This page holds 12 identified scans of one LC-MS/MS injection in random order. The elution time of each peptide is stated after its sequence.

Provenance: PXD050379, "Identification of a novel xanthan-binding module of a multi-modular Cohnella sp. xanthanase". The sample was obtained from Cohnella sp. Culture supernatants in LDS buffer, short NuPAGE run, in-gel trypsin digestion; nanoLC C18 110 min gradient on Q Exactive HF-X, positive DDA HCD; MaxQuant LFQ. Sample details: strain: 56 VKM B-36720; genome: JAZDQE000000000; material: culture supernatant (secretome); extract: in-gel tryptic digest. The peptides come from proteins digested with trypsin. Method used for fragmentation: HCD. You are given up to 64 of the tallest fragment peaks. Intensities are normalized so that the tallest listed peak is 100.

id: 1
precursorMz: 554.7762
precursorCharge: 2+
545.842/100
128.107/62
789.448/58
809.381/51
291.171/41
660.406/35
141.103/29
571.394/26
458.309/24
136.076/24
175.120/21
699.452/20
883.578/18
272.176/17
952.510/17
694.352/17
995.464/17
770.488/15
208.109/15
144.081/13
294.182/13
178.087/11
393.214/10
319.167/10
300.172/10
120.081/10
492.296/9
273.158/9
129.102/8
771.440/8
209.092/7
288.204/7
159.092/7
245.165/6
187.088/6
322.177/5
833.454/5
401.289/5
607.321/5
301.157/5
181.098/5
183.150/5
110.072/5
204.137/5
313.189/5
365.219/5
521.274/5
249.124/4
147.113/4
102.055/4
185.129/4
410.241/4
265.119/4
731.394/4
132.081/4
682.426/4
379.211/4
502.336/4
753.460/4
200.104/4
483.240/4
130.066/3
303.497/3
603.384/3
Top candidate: IWDSDIFGR
Certainty: confident, 99%
Fragment ions:
120.081 → F immonium
159.092 → W immonium
175.120 → y1
272.176 → a2
300.172 → b2
379.211 → y3
492.296 → y4
607.321 → y5
694.352 → y6
809.381 → y7
995.464 → y8
RT (min): 53.9

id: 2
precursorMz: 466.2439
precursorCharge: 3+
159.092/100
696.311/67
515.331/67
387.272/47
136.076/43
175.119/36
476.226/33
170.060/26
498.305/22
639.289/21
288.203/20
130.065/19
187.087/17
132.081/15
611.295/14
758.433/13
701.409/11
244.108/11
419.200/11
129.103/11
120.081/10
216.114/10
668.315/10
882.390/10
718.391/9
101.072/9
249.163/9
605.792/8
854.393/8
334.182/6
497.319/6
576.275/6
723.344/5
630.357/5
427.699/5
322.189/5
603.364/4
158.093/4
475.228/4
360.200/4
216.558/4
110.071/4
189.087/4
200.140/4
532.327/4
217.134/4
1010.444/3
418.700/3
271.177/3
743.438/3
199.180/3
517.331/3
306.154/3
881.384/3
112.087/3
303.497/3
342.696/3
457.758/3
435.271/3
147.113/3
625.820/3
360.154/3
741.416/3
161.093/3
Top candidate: RFDGYGWQVLR
Certainty: confident, 99%
Fragment ions:
101.072 → Q immonium
112.087 → R-NH3 immonium
120.081 → F immonium
136.076 → Y immonium
158.093 → y1-NH3
159.092 → W immonium
175.119 → y1
216.114 → internal-GW-CO
244.108 → internal-GW
271.177 → y2-NH3
288.203 → y2
342.696 → y5-NH3++
387.272 → y3
419.200 → b3
476.226 → b4
497.319 → y4-H2O
498.305 → y4-NH3
515.331 → y4
611.295 → a5
639.289 → b5
668.315 → a6
696.311 → b6
701.409 → y5
758.433 → y6
854.393 → a7
882.390 → b7
1010.444 → b8
RT (min): 49.7

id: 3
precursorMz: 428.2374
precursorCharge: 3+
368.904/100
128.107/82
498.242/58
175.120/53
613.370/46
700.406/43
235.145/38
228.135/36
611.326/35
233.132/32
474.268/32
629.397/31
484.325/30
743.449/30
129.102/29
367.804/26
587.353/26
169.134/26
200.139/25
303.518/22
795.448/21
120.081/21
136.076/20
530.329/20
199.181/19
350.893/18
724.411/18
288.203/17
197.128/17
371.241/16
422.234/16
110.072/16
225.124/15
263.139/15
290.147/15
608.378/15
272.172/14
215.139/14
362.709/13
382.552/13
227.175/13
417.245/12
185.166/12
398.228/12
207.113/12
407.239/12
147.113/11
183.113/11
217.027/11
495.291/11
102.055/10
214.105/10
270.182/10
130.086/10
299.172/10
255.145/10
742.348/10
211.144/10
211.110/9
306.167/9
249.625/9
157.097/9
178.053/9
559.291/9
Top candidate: M[Oxidation]LNIALIAHDR
Certainty: confident, 99%
Fragment ions:
110.072 → H immonium
175.120 → y1
197.128 → b2-CH4SO
214.105 → y3++
233.132 → a2
249.625 → y4++
290.147 → y2
299.172 → internal-NIA
303.518 → y8+++
306.167 → y5++
362.709 → y6++
398.228 → y7++
422.234 → precursor-H2O+++
495.291 → b5-CH4SO
498.242 → y4
559.291 → b5
608.378 → b6-CH4SO
611.326 → y5
724.411 → y6
795.448 → y7
RT (min): 47.3

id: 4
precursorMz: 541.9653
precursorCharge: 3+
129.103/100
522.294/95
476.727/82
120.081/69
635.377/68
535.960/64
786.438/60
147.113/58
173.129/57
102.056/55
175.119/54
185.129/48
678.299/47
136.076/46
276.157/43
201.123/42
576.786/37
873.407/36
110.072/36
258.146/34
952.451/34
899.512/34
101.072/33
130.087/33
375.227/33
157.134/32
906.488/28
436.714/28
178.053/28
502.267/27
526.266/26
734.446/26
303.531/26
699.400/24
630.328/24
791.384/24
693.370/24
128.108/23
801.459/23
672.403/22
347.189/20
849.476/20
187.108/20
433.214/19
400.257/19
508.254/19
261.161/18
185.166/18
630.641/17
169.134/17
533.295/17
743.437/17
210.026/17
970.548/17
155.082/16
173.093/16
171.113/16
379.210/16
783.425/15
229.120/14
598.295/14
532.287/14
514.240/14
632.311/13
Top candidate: QYKVQAGDVIFVEK
Certainty: confident, 99%
Fragment ions:
101.072 → a1
102.056 → E immonium
120.081 → F immonium
129.103 → y1-H2O
130.087 → y1-NH3
136.076 → Y immonium
147.113 → y1
258.146 → y2-H2O
276.157 → y2
375.227 → y3
436.714 → b8-H2O++
502.267 → b4-NH3
522.294 → y4
535.960 → precursor-H2O+++
630.328 → b5-NH3
635.377 → y5
734.446 → y6
849.476 → y7
873.407 → b8-NH3
906.488 → y8
RT (min): 46.1

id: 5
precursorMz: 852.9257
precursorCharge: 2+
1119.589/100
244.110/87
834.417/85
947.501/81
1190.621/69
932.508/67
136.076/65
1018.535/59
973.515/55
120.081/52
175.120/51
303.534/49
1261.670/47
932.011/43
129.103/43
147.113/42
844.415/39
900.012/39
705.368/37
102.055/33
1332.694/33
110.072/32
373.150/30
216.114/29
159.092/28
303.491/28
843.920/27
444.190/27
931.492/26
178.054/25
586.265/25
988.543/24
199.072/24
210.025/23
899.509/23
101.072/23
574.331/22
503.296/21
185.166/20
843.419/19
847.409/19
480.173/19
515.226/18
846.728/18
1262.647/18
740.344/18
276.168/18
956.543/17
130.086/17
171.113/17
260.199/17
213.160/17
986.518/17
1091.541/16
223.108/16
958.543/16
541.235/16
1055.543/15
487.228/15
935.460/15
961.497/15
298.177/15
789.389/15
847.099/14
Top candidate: GWEAAATAIEMANLTR
Certainty: confident, 99%
Fragment ions:
102.055 → E immonium
159.092 → W immonium
175.120 → y1
216.114 → a2
244.110 → b2
276.168 → y2
373.150 → b3
444.190 → b4
487.228 → a5
503.296 → y4
515.226 → b5
574.331 → y5
586.265 → b6
705.368 → y6
740.344 → b8-H2O
834.417 → y7
843.920 → precursor-H2O++
844.415 → precursor-NH3++
947.501 → y8
1018.535 → y9
1119.589 → y10
1190.621 → y11
1261.670 → y12
1332.694 → y13
RT (min): 59.2

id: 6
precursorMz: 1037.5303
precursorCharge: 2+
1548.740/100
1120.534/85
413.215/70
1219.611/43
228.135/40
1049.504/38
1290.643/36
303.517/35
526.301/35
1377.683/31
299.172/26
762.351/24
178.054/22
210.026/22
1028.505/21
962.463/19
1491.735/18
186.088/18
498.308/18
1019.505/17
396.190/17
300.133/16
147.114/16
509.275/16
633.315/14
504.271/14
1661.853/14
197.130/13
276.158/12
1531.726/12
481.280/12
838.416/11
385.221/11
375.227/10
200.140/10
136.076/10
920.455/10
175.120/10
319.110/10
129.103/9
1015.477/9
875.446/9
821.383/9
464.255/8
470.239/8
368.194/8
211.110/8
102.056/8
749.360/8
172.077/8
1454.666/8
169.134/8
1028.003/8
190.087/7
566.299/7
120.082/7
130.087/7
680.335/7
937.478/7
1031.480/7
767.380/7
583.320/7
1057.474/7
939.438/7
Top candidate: INANIGNSAVASSIEEEVEK
Certainty: probable, 90%
Fragment ions:
102.056 → E immonium
129.103 → y1-H2O
130.087 → y1-NH3
147.114 → y1
186.088 → internal-NA
200.140 → a2
211.110 → b2-NH3
228.135 → b2
276.158 → y2
299.172 → b3
300.133 → internal-NAN
375.227 → y3
385.221 → a4
396.190 → b4-NH3
413.215 → b4
498.308 → a5
504.271 → y4
509.275 → b5-NH3
526.301 → b5
566.299 → b6-NH3
583.320 → b6
633.315 → y5
680.335 → b7-NH3
762.351 → y6
767.380 → b8-NH3
838.416 → b9-NH3
875.446 → y7
937.478 → b10-NH3
962.463 → y8
1028.505 → precursor-H2O++
1031.480 → y9-H2O
1049.504 → y9
1120.534 → y10
1219.611 → y11
1290.643 → y12
1377.683 → y13
1491.735 → y14
1531.726 → y15-NH3
1548.740 → y15
1661.853 → y16
RT (min): 52.8

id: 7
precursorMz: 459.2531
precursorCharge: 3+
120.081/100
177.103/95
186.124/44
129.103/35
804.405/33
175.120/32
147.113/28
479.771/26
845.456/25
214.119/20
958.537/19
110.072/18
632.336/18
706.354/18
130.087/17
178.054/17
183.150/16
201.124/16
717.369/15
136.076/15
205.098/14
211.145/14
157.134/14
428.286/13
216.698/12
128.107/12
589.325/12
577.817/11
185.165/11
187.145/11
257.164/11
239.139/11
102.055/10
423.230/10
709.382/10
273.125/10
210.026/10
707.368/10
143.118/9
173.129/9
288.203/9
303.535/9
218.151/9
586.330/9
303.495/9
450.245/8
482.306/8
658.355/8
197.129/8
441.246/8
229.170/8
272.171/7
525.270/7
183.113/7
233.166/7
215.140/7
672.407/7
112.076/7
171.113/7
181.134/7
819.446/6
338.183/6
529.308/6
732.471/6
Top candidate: GFNVLC[Carbamidomethyl]EKPLAK
Certainty: confident, 99%
Fragment ions:
102.055 → E immonium
120.081 → F immonium
129.103 → y1-H2O
130.087 → y1-NH3
147.113 → y1
177.103 → a2
201.124 → y2-NH3
205.098 → b2
218.151 → y2
423.230 → y7++
428.286 → y4
479.771 → y8++
529.308 → y9++
577.817 → y10-NH3++
586.330 → y10++
845.456 → y7
958.537 → y8
RT (min): 45.1

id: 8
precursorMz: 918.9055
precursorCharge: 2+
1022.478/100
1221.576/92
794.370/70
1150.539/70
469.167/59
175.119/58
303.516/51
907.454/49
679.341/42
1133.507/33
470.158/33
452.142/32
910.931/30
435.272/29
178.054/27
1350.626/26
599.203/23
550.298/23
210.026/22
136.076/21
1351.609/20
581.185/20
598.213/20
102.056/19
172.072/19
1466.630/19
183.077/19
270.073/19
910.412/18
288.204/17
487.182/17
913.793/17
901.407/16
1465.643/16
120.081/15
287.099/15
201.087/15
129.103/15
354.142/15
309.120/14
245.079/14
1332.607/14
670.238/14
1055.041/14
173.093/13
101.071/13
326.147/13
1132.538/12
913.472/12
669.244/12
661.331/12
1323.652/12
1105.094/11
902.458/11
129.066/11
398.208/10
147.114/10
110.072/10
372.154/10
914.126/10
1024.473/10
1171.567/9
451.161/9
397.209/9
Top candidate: EAGNDEAQDLDEDFIR
Certainty: confident, 99%
Fragment ions:
101.071 → Q immonium
102.056 → a1
120.081 → F immonium
129.066 → internal-AG
172.072 → internal-GN
173.093 → a2
175.119 → y1
183.077 → b2-H2O
201.087 → b2
245.079 → internal-DE
287.099 → internal-GND
288.204 → y2
354.142 → b4-H2O
372.154 → b4
435.272 → y3
469.167 → b5-H2O
470.158 → b5-NH3
487.182 → b5
550.298 → y4
598.213 → b6-H2O
599.203 → b6-NH3
661.331 → y5-H2O
669.244 → b7-H2O
670.238 → b7-NH3
679.341 → y5
794.370 → y6
907.454 → y7
1022.478 → y8
1132.538 → y9-H2O
1133.507 → y9-NH3
1150.539 → y9
1221.576 → y10
1332.607 → y11-H2O
1350.626 → y11
1465.643 → y12
RT (min): 49.5

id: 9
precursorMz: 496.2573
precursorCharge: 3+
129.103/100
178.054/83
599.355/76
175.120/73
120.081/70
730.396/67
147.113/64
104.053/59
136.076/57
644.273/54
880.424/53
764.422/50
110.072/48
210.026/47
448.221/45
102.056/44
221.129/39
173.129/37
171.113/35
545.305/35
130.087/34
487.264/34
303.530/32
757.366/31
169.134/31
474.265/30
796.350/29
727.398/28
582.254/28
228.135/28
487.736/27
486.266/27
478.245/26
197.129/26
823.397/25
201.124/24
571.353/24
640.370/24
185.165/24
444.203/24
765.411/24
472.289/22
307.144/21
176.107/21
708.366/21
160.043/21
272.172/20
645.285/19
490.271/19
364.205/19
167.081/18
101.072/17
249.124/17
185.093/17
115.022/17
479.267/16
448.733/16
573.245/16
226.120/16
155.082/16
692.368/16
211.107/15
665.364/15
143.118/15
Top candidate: RIESIMIAEHC[Carbamidomethyl]K
Certainty: confident, 99%
Fragment ions:
102.056 → E immonium
104.053 → M immonium
110.072 → H immonium
129.103 → y1-H2O
130.087 → y1-NH3
147.113 → y1
307.144 → y2
444.203 → y3
486.266 → b4
571.353 → a5
573.245 → y4
599.355 → b5
644.273 → y5
730.396 → b6
757.366 → y6
RT (min): 36.2

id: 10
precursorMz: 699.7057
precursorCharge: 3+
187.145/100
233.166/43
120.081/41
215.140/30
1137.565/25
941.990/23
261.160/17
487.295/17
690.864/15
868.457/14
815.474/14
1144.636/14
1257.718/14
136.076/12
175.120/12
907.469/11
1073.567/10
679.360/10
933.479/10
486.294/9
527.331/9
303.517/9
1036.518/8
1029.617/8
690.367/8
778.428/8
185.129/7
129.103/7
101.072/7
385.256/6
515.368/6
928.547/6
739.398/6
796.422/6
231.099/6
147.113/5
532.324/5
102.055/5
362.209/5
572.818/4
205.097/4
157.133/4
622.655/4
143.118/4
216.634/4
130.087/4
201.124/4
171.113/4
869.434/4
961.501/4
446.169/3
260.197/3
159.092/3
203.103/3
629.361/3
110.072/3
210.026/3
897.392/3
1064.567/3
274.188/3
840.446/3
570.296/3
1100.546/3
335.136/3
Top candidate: TIFGSNGYIDTLNADLKVR
Certainty: confident, 99%
Fragment ions:
120.081 → F immonium
136.076 → Y immonium
175.120 → y1
187.145 → a2
205.097 → internal-FG
215.140 → b2
233.166 → internal-IF-CO
261.160 → internal-IF
274.188 → y2
335.136 → internal-NGY
362.209 → b3
385.256 → y3-NH3
515.368 → y4
572.818 → y10++
629.361 → y11++
739.398 → y13++
796.422 → y14++
815.474 → y7
868.457 → y16++
928.547 → y8
933.479 → y17-NH3++
941.990 → y17++
1029.617 → y9
1144.636 → y10
1257.718 → y11
RT (min): 56.2

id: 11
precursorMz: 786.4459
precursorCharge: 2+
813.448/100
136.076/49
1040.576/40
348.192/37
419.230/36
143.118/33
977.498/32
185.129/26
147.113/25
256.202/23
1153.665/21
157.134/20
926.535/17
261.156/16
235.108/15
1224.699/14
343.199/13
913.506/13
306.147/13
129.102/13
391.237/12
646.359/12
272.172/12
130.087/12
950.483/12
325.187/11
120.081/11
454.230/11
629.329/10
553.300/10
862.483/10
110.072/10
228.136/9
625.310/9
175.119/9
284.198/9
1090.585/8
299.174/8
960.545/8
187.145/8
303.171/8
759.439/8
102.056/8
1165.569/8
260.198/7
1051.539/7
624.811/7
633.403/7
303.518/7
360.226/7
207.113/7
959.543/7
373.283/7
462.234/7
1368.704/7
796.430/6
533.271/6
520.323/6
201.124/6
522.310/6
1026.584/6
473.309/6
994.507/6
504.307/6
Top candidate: IAYAINIPNELVNK
Certainty: confident, 99%
Fragment ions:
102.056 → E immonium
129.102 → y1-H2O
130.087 → y1-NH3
136.076 → Y immonium
147.113 → y1
157.134 → a2
185.129 → b2
207.113 → internal-AY-CO
228.136 → internal-IN
235.108 → internal-AY
261.156 → y2
299.174 → internal-AIN
306.147 → internal-AYA
325.187 → internal-NIP
343.199 → y3-NH3
348.192 → b3
360.226 → y3
391.237 → a4
419.230 → b4
454.230 → internal-IPNE
462.234 → internal-YAIN
473.309 → y4
553.300 → internal-PNELV
629.329 → b6-NH3
646.359 → b6
759.439 → b7
796.430 → y7-NH3
813.448 → y7
926.535 → y8
1040.576 → y9
1153.665 → y10
1224.699 → y11
RT (min): 54.9

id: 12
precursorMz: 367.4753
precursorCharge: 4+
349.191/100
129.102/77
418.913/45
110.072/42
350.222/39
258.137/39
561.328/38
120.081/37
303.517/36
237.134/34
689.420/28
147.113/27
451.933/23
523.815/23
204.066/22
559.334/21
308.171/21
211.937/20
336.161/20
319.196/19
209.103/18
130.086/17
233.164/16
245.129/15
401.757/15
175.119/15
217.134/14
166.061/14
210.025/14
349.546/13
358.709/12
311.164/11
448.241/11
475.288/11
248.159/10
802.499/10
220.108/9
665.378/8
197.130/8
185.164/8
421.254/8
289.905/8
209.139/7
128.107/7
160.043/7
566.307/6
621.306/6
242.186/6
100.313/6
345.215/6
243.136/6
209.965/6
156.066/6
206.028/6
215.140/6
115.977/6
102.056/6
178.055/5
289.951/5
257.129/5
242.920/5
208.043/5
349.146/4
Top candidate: LVHAPFIKLEATK
Certainty: confident, 99%
Fragment ions:
102.056 → E immonium
110.072 → H immonium
120.081 → F immonium
129.102 → y1-H2O
130.086 → y1-NH3
147.113 → y1
185.164 → a2
209.103 → internal-HA
209.139 → internal-VH-CO
215.140 → internal-LE-CO
217.134 → internal-PF-CO
237.134 → internal-VH
242.186 → internal-IK
243.136 → internal-LE
245.129 → internal-PF
248.159 → y2
308.171 → internal-VHA
319.196 → y3
345.215 → y6++
349.546 → y9+++
350.222 → b3
401.757 → y7++
418.913 → y11+++
421.254 → b4
448.241 → y4
451.933 → y12+++
475.288 → y8++
523.815 → y9++
559.334 → y10++
561.328 → y5
665.378 → b6
689.420 → y6
802.499 → y7
RT (min): 44.3